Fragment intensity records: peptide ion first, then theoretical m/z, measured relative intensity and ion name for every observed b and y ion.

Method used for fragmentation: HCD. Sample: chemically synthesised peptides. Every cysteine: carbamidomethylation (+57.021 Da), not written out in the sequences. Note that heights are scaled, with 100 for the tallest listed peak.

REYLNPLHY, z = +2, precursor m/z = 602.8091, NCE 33
182.081 (22) = y(1)
281.653 (5) = b(4)(2+)
319.140 (75) = y(2)
338.674 (7) = b(5)(2+)
387.201 (8) = b(6)(2+)
449.214 (5) = b(3)
512.272 (11) = b(8)(2+)
529.277 (6) = y(4)
562.298 (7) = b(4)
676.341 (91) = b(5)
773.394 (7) = b(6)
886.478 (100) = b(7)

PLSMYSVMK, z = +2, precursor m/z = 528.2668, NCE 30
147.113 (9) = y(1)
211.144 (26) = b(2)
278.153 (13) = y(2)
298.176 (8) = b(3)
377.222 (5) = y(3)
429.217 (2) = b(4)
464.254 (9) = y(4)
592.280 (2) = b(5)
627.317 (11) = y(5)
679.312 (2) = b(6)
758.358 (11) = y(6)
845.390 (100) = y(7)
958.474 (37) = y(8)

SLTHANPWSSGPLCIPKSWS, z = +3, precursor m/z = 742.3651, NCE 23
106.050 (3) = y(1)
201.123 (3) = b(2)
292.129 (5) = y(2)
302.171 (1) = b(3)
302.658 (1) = y(5)(2+)
359.200 (1) = y(6)(2+)
361.185 (3) = b(7)(2+)
379.161 (2) = y(3)
439.215 (6) = y(7)(2+)
454.225 (13) = b(8)(2+)
495.758 (1) = y(8)(2+)
497.741 (15) = b(9)(2+)
507.256 (4) = y(4)
510.267 (7) = b(5)
544.284 (50) = y(9)(2+)
569.767 (9) = b(11)(2+)
572.795 (18) = y(10)(2+)
604.309 (100) = y(5)
616.311 (7) = y(11)(2+)
618.294 (10) = b(12)(2+)
624.310 (40) = b(6)
659.827 (4) = y(12)(2+)
674.836 (10) = b(13)(2+)
717.393 (25) = y(6)
721.363 (9) = b(7)
752.866 (1) = y(13)(2+)
754.851 (12) = b(14)(2+)
801.393 (5) = y(14)(2+)
811.393 (7) = b(15)(2+)
877.424 (31) = y(7)
907.442 (17) = b(8)
923.967 (1) = b(17)(2+)
967.483 (12) = b(18)(2+)
990.508 (6) = y(8)
994.474 (10) = b(9)
1012.986 (1) = y(18)(2+)
1060.523 (4) = b(19)(2+)
1069.528 (1) = y(19)(2+)
1081.506 (6) = b(10)
1087.560 (20) = y(9)
1138.528 (24) = b(11)
1144.582 (7) = y(10)
1231.614 (7) = y(11)
1318.646 (10) = y(12)
1348.664 (4) = b(13)
1508.695 (2) = b(14)
1621.779 (3) = b(15)

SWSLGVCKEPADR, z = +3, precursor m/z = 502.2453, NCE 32
175.119 (19) = y(1)
229.622 (3) = y(4)(2+)
274.119 (29) = b(2)
290.146 (2) = y(2)
358.190 (1) = y(6)(2+)
361.151 (2) = b(3)
361.183 (2) = y(3)
438.206 (19) = y(7)(2+)
458.236 (45) = y(4)
487.740 (7) = y(8)(2+)
516.251 (40) = y(9)(2+)
572.793 (18) = y(10)(2+)
587.278 (19) = y(5)
608.295 (1) = b(11)(2+)
616.309 (100) = y(11)(2+)
709.348 (4) = y(12)(2+)
715.373 (16) = y(6)
875.404 (31) = y(7)
974.472 (2) = y(8)
1031.494 (11) = y(9)

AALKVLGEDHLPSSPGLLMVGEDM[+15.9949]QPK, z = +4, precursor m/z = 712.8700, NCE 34
143.081 (3) = b(2)
147.113 (4) = y(1)
244.166 (33) = y(2)
256.166 (7) = b(3)
372.224 (5) = y(3)
384.261 (7) = b(4)
410.679 (2) = y(7)(2+)
460.213 (16) = y(8)(2+)
483.329 (18) = b(5)
517.785 (12) = b(10)(2+)
519.260 (16) = y(4)
524.951 (2) = b(16)(3+)
525.733 (3) = y(9)(2+)
562.646 (2) = b(17)(3+)
574.327 (10) = b(11)(2+)
596.413 (12) = b(6)
600.340 (2) = b(18)(3+)
622.854 (2) = b(12)(2+)
634.286 (15) = y(5)
666.370 (5) = b(13)(2+)
709.886 (15) = b(14)(2+)
763.329 (16) = y(6)
782.477 (2) = b(8)
786.923 (67) = b(16)(2+)
820.351 (100) = y(7)
843.465 (58) = b(17)(2+)
897.504 (4) = b(9)
900.007 (23) = b(18)(2+)
919.419 (35) = y(8)
965.527 (3) = b(19)(2+)
1034.563 (4) = b(10)
1050.459 (15) = y(9)
1147.647 (15) = b(11)
1163.543 (2) = y(10)
1331.732 (1) = b(13)
1418.764 (3) = b(14)

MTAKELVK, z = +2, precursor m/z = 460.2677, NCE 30
147.113 (92) = y(1)
233.095 (38) = b(2)
246.181 (21) = y(2)
304.133 (3) = b(3)
308.705 (4) = y(5)(2+)
337.681 (6) = b(6)(2+)
344.224 (18) = y(6)(2+)
359.265 (20) = y(3)
394.747 (68) = y(7)(2+)
432.228 (8) = b(4)
488.308 (23) = y(4)
561.270 (16) = b(5)
616.403 (32) = y(5)
674.354 (40) = b(6)
687.440 (100) = y(6)
773.423 (21) = b(7)
788.488 (87) = y(7)

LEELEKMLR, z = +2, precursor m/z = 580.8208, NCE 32
175.119 (22) = y(1)
243.134 (92) = b(2)
274.173 (3) = y(4)(2+)
288.203 (13) = y(2)
338.694 (3) = y(5)(2+)
372.177 (45) = b(3)
395.236 (14) = y(6)(2+)
419.243 (26) = y(3)
459.758 (57) = y(7)(2+)
485.261 (5) = b(4)
524.279 (56) = y(8)(2+)
547.338 (53) = y(4)
614.303 (2) = b(5)
676.381 (75) = y(5)
789.465 (61) = y(6)
873.439 (4) = b(7)
918.508 (100) = y(7)
986.523 (2) = b(8)
1047.550 (30) = y(8)

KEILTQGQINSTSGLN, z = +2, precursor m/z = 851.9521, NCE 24
133.061 (66) = y(1)
246.145 (44) = y(2)
258.145 (33) = b(2)
303.166 (31) = y(3)
371.229 (50) = b(3)
390.198 (62) = y(4)
484.313 (79) = b(4)
491.246 (29) = y(5)
563.317 (6) = b(10)(2+)
578.278 (33) = y(6)
585.361 (49) = b(5)
606.833 (8) = b(11)(2+)
657.357 (8) = b(12)(2+)
692.321 (54) = y(7)
700.873 (8) = b(13)(2+)
713.419 (64) = b(6)
729.383 (88) = b(14)(2+)
770.441 (17) = b(7)
785.925 (99) = b(15)(2+)
805.405 (34) = y(8)
898.499 (56) = b(8)
933.464 (6) = y(9)
990.485 (36) = y(10)
1011.583 (100) = b(9)
1118.544 (22) = y(11)
1125.626 (51) = b(10)
1212.658 (23) = b(11)
1219.591 (27) = y(12)
1313.706 (41) = b(12)
1332.675 (10) = y(13)
1400.738 (29) = b(13)
1457.759 (27) = b(14)

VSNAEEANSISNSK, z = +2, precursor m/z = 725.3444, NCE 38
147.113 (9) = y(1)
187.108 (16) = b(2)
234.145 (27) = y(2)
301.151 (22) = b(3)
348.188 (28) = y(3)
372.188 (16) = b(4)
435.220 (100) = y(4)
501.230 (4) = b(5)
548.304 (19) = y(5)
630.273 (1) = b(6)
635.336 (30) = y(6)
749.379 (32) = y(7)
820.416 (45) = y(8)
949.458 (41) = y(9)
1078.501 (28) = y(10)
1149.538 (15) = y(11)
1263.581 (3) = y(12)
1350.613 (3) = y(13)

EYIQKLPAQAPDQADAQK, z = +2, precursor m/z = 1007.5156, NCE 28
147.113 (1) = y(1)
275.171 (3) = y(2)
293.113 (9) = b(2)
346.208 (10) = y(3)
406.197 (7) = b(3)
461.235 (4) = y(4)
532.273 (2) = y(5)
534.256 (9) = b(4)
620.302 (1) = y(12)(2+)
660.331 (9) = y(6)
662.351 (10) = b(5)
740.891 (6) = y(14)(2+)
775.435 (62) = b(6)
804.921 (6) = y(15)(2+)
861.463 (7) = y(16)(2+)
872.411 (23) = y(8)
934.463 (1) = b(17)(2+)
942.994 (3) = y(17)(2+)
943.448 (14) = y(9)
1142.620 (9) = b(10)
1239.596 (100) = y(12)
1352.680 (20) = y(13)
1354.700 (3) = b(12)
1480.775 (4) = y(14)
1482.759 (1) = b(13)
1553.796 (1) = b(14)
1608.834 (1) = y(15)
1668.823 (2) = b(15)

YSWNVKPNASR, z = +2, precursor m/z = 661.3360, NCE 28
175.119 (9) = y(1)
251.103 (5) = b(2)
262.151 (1) = y(2)
333.188 (1) = y(3)
336.693 (2) = y(6)(2+)
437.182 (4) = b(3)
443.249 (18) = y(8)(2+)
447.231 (2) = y(4)
536.288 (59) = y(9)(2+)
544.284 (100) = y(5)
551.225 (18) = b(4)
574.280 (2) = b(10)(2+)
579.804 (40) = y(10)(2+)
650.293 (18) = b(5)
672.379 (68) = y(6)
771.447 (26) = y(7)
885.490 (34) = y(8)
1071.569 (8) = y(9)
1147.553 (2) = b(10)

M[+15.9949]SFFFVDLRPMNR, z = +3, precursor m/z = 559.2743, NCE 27
175.119 (3) = y(1)
235.075 (22) = b(2)
382.143 (14) = b(3)
393.724 (96) = y(6)(2+)
451.237 (10) = y(7)(2+)
500.771 (19) = y(8)(2+)
517.255 (4) = y(4)
574.306 (64) = y(9)(2+)
647.840 (100) = y(10)(2+)
721.374 (74) = y(11)(2+)
764.890 (36) = y(12)(2+)